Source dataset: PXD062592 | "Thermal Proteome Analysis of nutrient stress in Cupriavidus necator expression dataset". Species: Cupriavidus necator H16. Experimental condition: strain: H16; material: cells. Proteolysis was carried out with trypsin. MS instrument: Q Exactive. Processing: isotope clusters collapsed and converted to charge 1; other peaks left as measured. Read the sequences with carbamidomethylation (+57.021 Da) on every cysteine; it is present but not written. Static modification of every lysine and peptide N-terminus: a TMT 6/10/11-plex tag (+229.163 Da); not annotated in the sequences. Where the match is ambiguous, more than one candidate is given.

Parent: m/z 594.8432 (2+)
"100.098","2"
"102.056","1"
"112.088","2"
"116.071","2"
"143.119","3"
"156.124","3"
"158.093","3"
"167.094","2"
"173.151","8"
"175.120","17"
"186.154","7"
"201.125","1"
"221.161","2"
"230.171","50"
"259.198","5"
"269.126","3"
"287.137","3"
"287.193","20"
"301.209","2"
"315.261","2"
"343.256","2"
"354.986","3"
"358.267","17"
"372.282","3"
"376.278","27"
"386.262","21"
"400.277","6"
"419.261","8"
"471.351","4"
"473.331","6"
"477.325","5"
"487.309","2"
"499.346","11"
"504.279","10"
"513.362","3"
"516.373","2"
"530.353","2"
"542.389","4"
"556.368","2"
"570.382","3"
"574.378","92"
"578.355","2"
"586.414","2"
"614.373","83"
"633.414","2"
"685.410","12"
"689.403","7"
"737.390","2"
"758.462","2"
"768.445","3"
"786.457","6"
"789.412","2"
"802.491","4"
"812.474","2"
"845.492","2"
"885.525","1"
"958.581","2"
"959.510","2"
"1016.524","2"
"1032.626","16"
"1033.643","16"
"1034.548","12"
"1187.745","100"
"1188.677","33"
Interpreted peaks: y1 (175.120), y4 (504.279), y7 (789.412), b1 (287.193), b2 (400.277), b3 (513.362), b4 (570.382), b5 (685.410), b6 (786.457), b7 (885.525), y1-NH3 (158.093), y2-NH3 (287.137), b6-H2O (768.445), a1 (259.198), a2 (372.282), a4 (542.389), a6 (758.462), precursor (1188.677), Imm-E (102.056), Imm-R-NH3 (112.088), tag ion (230.171)
Ranked matches:
1. GLIGDTVER [0.90]
Intensity explained: 28%
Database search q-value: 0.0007
Residues the ladder does not order: none